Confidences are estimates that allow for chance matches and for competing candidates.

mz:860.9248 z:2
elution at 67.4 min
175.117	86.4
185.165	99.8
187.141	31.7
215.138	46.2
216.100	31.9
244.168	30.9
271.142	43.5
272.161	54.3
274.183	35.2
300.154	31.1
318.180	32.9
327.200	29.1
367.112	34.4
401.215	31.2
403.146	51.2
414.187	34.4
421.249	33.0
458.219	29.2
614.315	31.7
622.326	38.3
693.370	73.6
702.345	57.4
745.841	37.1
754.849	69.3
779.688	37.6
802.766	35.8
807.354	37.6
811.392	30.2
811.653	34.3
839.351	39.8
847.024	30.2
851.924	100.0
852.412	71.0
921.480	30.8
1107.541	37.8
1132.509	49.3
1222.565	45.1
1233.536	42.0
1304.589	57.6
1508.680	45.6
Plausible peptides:
  VLNTADDADLASNFVR (confident)
Molecular formula: C73H117N21O27; Theoretical neutral mass: 1719.8428 Da; Bond coverage: 11 of 15; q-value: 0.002; Protein's organism: Haloferax mediterranei; Observed mass: 1719.835 Da; Termini: one end was not made by the enzyme; Order taken from the database: T4-A5, D7-A8, D9-L10, S12-N13
Assigned peaks: 851.924 = parent-H2O^2, 185.165 = a2, 175.117 = y1, 693.370 = y6, 852.412 = parent-NH3^2, 754.849 = y14^2, 272.161 = internal LAS, 403.146 = internal TADD, 1508.680 = y14, 1222.565 = y11, 622.326 = y5, 1107.541 = y10, 745.841 = y14-H2O^2, 274.183 = y2, 421.249 = y3, 614.315 = b6, 300.154 = internal ADL, 921.480 = y8, 811.392 = y15^2, 327.200 = b3

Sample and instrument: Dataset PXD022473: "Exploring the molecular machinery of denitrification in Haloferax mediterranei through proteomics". The origin of the sample is Haloferax mediterranei ATCC 33500. Sample details: strain: R-4 (ATCC 33500); material: membrane fraction (detergent micelles); genotype: wild type; treatment: anaerobic with 50 mM nitrate (denitrifying); time: 6 days anaerobic incubation; medium: 20% salt water with 0.5% yeast extract; extract: Triton X-100 solubilised membrane proteins; method: reversed-phase peptide LC, positive ESI QTOF, Auto MS/MS. enzyme=trypsin. The method of fragmentation was CID.